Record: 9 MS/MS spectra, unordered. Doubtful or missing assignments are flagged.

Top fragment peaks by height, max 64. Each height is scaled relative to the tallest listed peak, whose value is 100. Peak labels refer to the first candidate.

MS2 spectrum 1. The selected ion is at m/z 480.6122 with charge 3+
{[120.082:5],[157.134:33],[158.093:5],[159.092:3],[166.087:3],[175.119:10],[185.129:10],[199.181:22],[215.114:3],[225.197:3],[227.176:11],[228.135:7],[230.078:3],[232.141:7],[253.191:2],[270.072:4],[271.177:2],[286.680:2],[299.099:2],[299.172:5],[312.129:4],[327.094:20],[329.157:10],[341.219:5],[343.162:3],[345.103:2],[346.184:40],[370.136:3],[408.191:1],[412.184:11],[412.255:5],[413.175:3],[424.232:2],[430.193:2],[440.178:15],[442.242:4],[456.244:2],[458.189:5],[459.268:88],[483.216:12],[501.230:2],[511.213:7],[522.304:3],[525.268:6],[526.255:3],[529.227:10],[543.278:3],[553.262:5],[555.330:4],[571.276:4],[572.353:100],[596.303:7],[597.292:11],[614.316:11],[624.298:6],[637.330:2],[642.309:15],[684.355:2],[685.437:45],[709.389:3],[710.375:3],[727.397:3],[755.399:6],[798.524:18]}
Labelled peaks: {"a2": 157.134, "y1-17": 158.093, "y1": 175.119, "b2": 185.129, "int LL-28": 199.181, "y2-17": 215.114, "int LL": 227.176, "int LN": 228.135, "int DGG": 230.078, "y2": 232.141, "y5^2": 286.680, "y3-17": 329.157, "int LLN": 341.219, "int DGGL": 343.162, "int S[Formyl]DGG": 345.103, "y3": 346.184, "y4-17": 442.242, "y4": 459.268, "a6": 501.230, "b6-18": 511.213, "b6": 529.227, "y5-17": 555.330, "y5": 572.353, "a7": 614.316, "b7-18": 624.298, "b7": 642.309, "y6": 685.437, "a8": 727.397, "b8": 755.399, "y7": 798.524}
Candidate peptides:
1) ALS[Formyl]DGGLLILLNGR 0.75
2) [Formyl]-ALSDGGLLILLNGR 0.10
3) something else 0.15
The fragments leave the site open.
Organism: Sordaria macrospora; Observed mass: 1438.815 Da

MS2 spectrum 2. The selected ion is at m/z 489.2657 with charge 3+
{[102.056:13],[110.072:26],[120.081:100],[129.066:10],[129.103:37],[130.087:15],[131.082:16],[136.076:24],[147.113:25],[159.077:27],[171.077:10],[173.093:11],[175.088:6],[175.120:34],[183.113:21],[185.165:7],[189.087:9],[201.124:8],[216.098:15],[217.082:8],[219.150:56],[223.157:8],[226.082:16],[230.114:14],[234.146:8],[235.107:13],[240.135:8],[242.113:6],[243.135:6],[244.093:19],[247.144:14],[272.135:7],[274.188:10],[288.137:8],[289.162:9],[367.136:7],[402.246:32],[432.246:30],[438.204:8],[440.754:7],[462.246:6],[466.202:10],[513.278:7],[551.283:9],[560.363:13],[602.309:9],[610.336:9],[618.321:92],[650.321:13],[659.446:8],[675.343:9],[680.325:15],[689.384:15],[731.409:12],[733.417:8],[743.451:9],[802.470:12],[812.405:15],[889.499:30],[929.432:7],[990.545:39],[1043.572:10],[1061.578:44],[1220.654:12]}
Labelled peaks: {"E immonium": 102.056, "F immonium": 120.081, "y1-18": 129.103, "y1-17": 130.087, "y1": 147.113, "a2": 219.150, "int SAA": 230.114, "y2": 234.146, "b2": 247.144, "y4": 432.246, "y12^2": 610.336, "y6": 689.384, "y7": 802.470, "y8": 889.499, "y9": 990.545, "y10-18": 1043.572, "y10": 1061.578}
Candidate peptides:
1) VFSAATSLEKPTSK 0.99
Modifications: none; Molecular formula: C65H108N16O22; Monoisotopic mass: 1464.7824 Da; Organism: Sordaria macrospora; Observed mass: 1464.775 Da

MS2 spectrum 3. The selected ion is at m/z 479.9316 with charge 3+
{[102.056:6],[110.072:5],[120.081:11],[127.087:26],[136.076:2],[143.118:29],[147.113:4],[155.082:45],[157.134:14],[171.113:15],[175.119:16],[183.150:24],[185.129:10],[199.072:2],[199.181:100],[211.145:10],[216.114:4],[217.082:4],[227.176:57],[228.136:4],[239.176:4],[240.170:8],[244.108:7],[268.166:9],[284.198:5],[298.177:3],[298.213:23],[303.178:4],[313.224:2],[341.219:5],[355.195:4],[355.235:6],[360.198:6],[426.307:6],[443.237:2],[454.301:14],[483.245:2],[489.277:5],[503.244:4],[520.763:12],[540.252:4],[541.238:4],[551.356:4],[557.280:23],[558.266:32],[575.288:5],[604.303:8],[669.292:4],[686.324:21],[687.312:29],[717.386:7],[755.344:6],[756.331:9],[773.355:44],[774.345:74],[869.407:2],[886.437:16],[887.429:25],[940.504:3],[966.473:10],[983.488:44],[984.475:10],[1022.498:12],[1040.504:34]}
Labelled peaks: {"E immonium": 102.056, "int GP-28": 127.087, "int AV-28": 143.118, "int GP": 155.082, "int LA-28": 157.134, "int AV": 171.113, "y1": 175.119, "int PL-28": 183.150, "int LA": 185.129, "int N[Ammonia-loss]T": 199.072, "a2": 199.181, "int PL": 211.145, "int SE": 217.082, "b2": 227.176, "int AVG": 228.136, "int GPL": 268.166, "int LAV": 284.198, "int PLS": 298.177, "b3": 298.213, "y2": 303.178, "int LAVG": 341.219, "int GPLS": 355.195, "y3": 360.198, "a5": 426.307, "y4-18": 443.237, "b5": 454.301, "y5-18": 540.252, "y5-17": 541.238, "b6": 551.356, "y5": 558.266, "y6-18": 669.292, "y6": 687.312, "y7-18": 756.331, "y7": 774.345, "y8-18": 869.407, "y8": 887.429, "y9-18": 966.473, "y9": 984.475}
Candidate peptides:
1) LLAVGPLSEN[Ammonia-loss]TGQR 0.75
2) something else 0.25
Observed mass: 1436.773 Da

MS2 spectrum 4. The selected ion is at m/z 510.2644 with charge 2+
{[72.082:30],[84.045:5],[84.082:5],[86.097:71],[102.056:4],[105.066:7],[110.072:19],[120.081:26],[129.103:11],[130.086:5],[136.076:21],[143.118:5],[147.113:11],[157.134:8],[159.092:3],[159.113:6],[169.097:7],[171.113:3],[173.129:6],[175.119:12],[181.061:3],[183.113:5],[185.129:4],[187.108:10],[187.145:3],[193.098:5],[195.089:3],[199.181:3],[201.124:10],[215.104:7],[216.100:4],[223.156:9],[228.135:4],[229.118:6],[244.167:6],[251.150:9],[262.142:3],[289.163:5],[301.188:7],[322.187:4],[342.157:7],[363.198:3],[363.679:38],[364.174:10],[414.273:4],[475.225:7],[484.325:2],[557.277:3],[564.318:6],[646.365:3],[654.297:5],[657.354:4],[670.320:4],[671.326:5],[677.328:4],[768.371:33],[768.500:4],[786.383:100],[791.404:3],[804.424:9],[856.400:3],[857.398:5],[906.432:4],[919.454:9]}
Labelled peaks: {"V immonium": 72.082, "E-18 immonium": 84.045, "K-17 immonium": 84.082, "L/I immonium": 86.097, "E immonium": 102.056, "F immonium": 120.081, "y1-18": 129.103, "y1-17": 130.086, "y1": 147.113, "a2": 187.108, "b2": 215.104, "y2": 244.167, "y3": 301.188, "y4": 414.273, "y6": 657.354, "y7": 804.424, "y8": 919.454}
Candidate peptides:
1) VDFNELGPK isolated at M+1 0.95
Modifications: none; Molecular formula: C46H71N11O15; Monoisotopic mass: 1017.5131 Da; Organism: Sordaria macrospora; Observed mass: 1018.514 Da (M+1 peak)

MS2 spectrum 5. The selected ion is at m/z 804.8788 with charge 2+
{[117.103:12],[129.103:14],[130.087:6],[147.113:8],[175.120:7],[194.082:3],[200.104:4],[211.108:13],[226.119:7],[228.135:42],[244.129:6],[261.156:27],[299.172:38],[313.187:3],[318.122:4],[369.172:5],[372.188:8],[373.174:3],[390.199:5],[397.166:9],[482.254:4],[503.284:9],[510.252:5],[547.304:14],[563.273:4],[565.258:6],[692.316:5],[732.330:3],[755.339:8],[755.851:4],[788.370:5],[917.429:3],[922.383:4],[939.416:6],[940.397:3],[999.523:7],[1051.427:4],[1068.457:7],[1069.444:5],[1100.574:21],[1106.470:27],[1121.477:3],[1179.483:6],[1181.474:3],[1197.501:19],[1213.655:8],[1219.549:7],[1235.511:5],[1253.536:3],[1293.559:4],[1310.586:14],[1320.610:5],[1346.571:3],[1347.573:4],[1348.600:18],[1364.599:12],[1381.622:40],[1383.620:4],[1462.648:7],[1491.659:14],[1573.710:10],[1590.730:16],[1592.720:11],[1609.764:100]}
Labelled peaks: {"y1-18": 129.103, "y1-17": 130.087, "y1": 147.113, "int QA": 200.104, "b2-17": 211.108, "b2": 228.135, "y2-17": 244.129, "y2": 261.156, "b3": 299.172, "int QAL": 313.187, "y3-18": 372.188, "y3-17": 373.174, "y3": 390.199, "y4": 503.284, "b6": 692.316, "y13^2": 755.339, "y8": 917.429, "y9-17": 1051.427, "y9": 1068.457, "b10": 1106.470, "y10-18": 1179.483, "y10": 1197.501, "b11": 1219.549, "y11-17": 1293.559, "y11": 1310.586, "a12": 1320.610, "b12": 1348.600, "y12-17": 1364.599, "y12": 1381.622, "b13": 1462.648, "y13-18": 1491.659}
Candidate peptides:
1) VQALEEANNDLENK, carrying a sodium ion in place of a proton (+21.982 Da) at an undetermined site 0.90
Organism: Homo sapiens; Observed mass: 1607.743 Da

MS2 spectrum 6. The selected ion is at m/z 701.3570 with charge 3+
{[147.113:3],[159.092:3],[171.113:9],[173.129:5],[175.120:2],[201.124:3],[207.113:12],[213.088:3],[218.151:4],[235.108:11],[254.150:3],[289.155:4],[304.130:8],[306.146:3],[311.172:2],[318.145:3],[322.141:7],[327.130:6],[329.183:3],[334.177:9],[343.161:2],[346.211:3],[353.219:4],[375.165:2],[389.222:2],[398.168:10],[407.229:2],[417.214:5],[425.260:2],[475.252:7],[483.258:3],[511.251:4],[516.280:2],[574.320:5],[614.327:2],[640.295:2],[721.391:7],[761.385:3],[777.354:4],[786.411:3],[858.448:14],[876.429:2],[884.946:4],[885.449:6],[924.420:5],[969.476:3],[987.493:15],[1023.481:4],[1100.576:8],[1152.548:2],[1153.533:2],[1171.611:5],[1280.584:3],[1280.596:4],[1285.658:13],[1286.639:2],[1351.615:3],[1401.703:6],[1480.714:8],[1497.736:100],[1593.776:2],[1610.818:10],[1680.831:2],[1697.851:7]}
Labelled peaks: {"y1": 147.113, "b2": 171.113, "y2-17": 201.124, "int AY-28": 207.113, "int PD": 213.088, "y2": 218.151, "int AY": 235.108, "int YAS-18": 304.130, "int AYA": 306.146, "int YAS": 322.141, "int PDN": 327.130, "y3-17": 329.183, "b3": 334.177, "y3": 346.211, "int PDNA": 398.168, "y4": 475.252, "int PDNAI": 511.251, "y5": 574.320, "int PDNAIE": 640.295, "y6": 721.391, "y7": 858.448, "y16-17^2": 876.429, "y16^2": 884.946, "y16^2 iso1": 885.449, "y8-18": 969.476, "y8": 987.493, "y9": 1100.576, "y10": 1171.611, "y11": 1285.658, "y13-17": 1480.714, "y13": 1497.736, "y14": 1610.818, "y15-17": 1680.831, "y15": 1697.851}
Candidate peptides:
1) VAYASLPDNAIEHFVEQAK 0.99
Modifications: none; Molecular formula: C95H144N24O30; Monoisotopic mass: 2101.0480 Da; Organism: Sordaria macrospora; Observed mass: 2101.049 Da

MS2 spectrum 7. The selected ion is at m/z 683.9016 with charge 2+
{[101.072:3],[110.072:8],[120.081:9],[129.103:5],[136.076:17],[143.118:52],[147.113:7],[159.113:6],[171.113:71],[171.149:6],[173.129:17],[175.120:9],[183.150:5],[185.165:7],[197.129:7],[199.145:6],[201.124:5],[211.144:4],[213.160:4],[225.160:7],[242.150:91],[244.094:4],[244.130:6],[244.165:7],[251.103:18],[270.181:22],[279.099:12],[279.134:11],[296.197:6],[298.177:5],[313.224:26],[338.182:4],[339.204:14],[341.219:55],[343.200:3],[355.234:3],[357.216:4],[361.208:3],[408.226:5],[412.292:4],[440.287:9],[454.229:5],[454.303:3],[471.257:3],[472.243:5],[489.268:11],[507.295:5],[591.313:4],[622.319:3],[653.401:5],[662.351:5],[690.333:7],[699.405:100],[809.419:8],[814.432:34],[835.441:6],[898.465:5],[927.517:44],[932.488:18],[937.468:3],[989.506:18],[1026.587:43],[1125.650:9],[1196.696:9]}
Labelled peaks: {"Q immonium": 101.072, "y1-18": 129.103, "a2": 143.118, "y1": 147.113, "b2": 171.113, "int VV-28": 171.149, "int PI-28": 183.150, "int VI-28": 185.165, "int VV": 199.145, "int PI": 211.144, "int VI": 213.160, "b3": 242.150, "int QS[Formyl]": 244.094, "int VAV": 270.181, "a4": 313.224, "int PIQ": 339.204, "b4": 341.219, "y3-18": 343.200, "y3": 361.208, "a5": 412.292, "b5": 440.287, "int DPIQ": 454.229, "y4-18": 471.257, "y4-17": 472.243, "y4": 489.268, "y6": 699.405, "y7": 814.432, "y8": 927.517, "y9": 1026.587, "y10": 1125.650, "y11": 1196.696}
Candidate peptides:
1) AVAVVIDPIQS[Formyl]VK 0.90
Modifications: formylation on S11; Molecular formula: C62H107N15O19; Monoisotopic mass: 1365.7868 Da; Organism: Sordaria macrospora; Observed mass: 1365.789 Da

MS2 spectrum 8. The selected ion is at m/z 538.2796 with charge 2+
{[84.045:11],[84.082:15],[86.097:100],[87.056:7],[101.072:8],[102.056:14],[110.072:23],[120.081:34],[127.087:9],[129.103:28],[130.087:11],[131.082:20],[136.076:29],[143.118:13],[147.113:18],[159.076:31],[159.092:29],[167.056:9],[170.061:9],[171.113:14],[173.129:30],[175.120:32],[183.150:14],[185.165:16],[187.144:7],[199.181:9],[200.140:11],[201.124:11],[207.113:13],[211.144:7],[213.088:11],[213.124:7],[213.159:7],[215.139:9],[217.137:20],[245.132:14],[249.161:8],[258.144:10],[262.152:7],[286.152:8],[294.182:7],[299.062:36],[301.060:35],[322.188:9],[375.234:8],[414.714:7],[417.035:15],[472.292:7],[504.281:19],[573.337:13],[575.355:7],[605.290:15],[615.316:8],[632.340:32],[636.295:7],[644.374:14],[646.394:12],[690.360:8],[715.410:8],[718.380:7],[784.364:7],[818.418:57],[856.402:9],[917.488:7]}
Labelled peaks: {"E-18 immonium": 84.045, "L/I immonium": 86.097, "Q immonium": 101.072, "E immonium": 102.056, "a2": 131.082, "b2": 159.076, "W immonium": 159.092, "y1": 175.120, "b3": 258.144, "y2": 262.152, "y3": 375.234, "y4": 504.281, "y5-17": 615.316, "y5": 632.340, "y6": 818.418, "y7": 917.488}
Candidate peptides:
1) SAVWQELSR 0.99
Modifications: none; Molecular formula: C47H74N14O15; Monoisotopic mass: 1074.5458 Da; Organism: Sordaria macrospora; Observed mass: 1074.545 Da

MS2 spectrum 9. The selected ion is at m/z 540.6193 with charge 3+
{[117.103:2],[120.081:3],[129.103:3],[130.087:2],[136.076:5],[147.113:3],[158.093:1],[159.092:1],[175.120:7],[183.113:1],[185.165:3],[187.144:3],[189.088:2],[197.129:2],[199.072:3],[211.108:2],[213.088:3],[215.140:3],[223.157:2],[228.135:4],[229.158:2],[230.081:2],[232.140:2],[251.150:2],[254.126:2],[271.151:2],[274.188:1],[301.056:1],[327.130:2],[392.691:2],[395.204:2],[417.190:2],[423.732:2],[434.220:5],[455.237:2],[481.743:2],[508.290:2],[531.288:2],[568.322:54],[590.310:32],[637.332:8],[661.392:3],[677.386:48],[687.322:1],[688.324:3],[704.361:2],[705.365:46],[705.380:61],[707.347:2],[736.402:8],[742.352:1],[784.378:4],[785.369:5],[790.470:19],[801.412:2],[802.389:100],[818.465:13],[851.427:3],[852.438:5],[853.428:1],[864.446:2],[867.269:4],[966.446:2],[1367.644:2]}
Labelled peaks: {"y1-17": 158.093, "y1": 175.120, "int PN[Deamidated]": 213.088, "int LH-28": 223.157, "int LH": 251.150, "b2-17": 254.126, "b2": 271.151, "y2": 274.188, "y3-17": 417.190, "y3": 434.220, "b4": 455.237, "b5": 568.322, "y5": 590.310, "a6": 677.386, "b6": 705.380, "y7-17": 785.369, "a7": 790.470, "y7": 802.389, "b7": 818.465}
Candidate peptides:
1) NRPSLHIPN[Deamidated]GVC[Carbamidomethyl]VR 0.90
Modifications: deamidation on N9 and carbamidomethylation on C12; Molecular formula: C68H114N24O20S; Monoisotopic mass: 1618.8362 Da; Observed mass: 1618.836 Da

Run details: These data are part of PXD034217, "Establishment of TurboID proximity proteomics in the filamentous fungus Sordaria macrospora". Origin (species): Sordaria macrospora. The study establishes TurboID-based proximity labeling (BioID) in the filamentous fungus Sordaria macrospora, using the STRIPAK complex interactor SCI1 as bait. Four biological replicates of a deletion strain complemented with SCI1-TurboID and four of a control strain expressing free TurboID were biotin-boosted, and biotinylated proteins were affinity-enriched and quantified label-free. The digesting enzyme was trypsin. Instrument = Q Exactive HF. These are deconvoluted peaks, so an ion of higher charge, the precursor included, can appear at its 1+ m/z.